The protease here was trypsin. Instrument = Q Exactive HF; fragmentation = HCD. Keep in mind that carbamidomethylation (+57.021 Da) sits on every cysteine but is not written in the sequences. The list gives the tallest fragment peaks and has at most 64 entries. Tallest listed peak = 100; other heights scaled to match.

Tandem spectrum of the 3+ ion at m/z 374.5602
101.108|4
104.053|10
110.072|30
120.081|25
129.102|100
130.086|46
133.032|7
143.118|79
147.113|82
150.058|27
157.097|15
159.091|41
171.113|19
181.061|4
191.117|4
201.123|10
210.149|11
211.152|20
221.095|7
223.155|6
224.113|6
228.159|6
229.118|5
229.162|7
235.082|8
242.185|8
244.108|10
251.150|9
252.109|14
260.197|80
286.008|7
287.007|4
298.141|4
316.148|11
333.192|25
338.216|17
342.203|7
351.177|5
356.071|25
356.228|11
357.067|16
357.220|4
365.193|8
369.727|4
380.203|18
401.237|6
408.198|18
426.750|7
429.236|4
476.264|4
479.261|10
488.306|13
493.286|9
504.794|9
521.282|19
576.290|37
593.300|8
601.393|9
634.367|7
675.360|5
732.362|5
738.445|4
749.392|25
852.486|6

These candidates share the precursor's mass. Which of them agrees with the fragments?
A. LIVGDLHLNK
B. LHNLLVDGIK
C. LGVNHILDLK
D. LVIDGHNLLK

LGVNHILDLK, choice C. b and y ions that find a matching peak: 2 for A, 5 for B, 12 for C and 4 for D.

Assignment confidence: near certain, 99%
Peak labels: 101.108 (immonium K), 110.072 (immonium H), 129.102 (y(1)-H2O), 130.086 (y(1)-NH3), 143.118 (a(2)), 147.113 (y(1)), 171.113 (b(2)), 242.185 (a(3)), 260.197 (y(2)), 342.203 (int. ILD), 351.177 (int. VNH), 365.193 (int. NHI), 369.727 (y(6)^2), 408.198 (int. GVNH), 426.750 (y(7)^2), 479.261 (int. HILD), 488.306 (y(4)), 493.286 (a(5)), 504.794 (y(9)^2), 521.282 (b(5)), 601.393 (y(5)), 634.367 (b(6)), 738.445 (y(6)), 852.486 (y(7))